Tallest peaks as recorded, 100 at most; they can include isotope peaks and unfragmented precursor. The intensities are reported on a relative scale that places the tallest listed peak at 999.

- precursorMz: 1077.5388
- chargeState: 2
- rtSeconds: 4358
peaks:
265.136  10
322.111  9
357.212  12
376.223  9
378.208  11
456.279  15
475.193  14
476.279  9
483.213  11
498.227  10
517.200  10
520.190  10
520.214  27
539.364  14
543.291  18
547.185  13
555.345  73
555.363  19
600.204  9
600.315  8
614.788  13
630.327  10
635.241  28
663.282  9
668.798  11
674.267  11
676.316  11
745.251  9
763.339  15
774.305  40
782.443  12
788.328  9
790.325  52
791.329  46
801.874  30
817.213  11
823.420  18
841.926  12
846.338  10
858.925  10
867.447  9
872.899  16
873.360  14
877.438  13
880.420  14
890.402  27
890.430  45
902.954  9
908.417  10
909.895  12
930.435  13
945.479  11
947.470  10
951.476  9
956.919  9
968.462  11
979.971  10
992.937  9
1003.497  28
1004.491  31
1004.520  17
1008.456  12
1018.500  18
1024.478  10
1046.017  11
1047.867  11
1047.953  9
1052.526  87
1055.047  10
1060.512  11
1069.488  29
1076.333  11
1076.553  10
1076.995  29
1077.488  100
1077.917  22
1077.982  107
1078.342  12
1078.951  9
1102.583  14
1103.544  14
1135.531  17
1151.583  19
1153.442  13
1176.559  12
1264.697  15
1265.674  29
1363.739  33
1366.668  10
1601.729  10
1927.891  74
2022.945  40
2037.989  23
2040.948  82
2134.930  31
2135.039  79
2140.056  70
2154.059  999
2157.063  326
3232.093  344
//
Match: NQNYDGVVLVTQSYDTLPK
Assignment confidence: probable
Alternative assignments: none close
Formula: C95H148N24O33 | Matched intensity: 36% | Bonds covered: 8 of 18 | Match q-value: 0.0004 | Order not shown by the fragments: N1-Y4, G6-V7, S13-K19
Fragment matches:
precursor+ 2154.06
y9+ 1052.53
b7-NH3+ 774.31
y12+ 1363.74
b9+ 1003.50
b5+ 635.24
b4+ 520.21
b8+ 890.40
y10+ 1151.58
y7+ 823.42
y11+ 1264.70
b8-NH3+ 873.36
y17-H2O++ 947.47
y8+ 951.48

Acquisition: The proteins had been digested by trypsin. Note that the instrument was timsTOF Pro.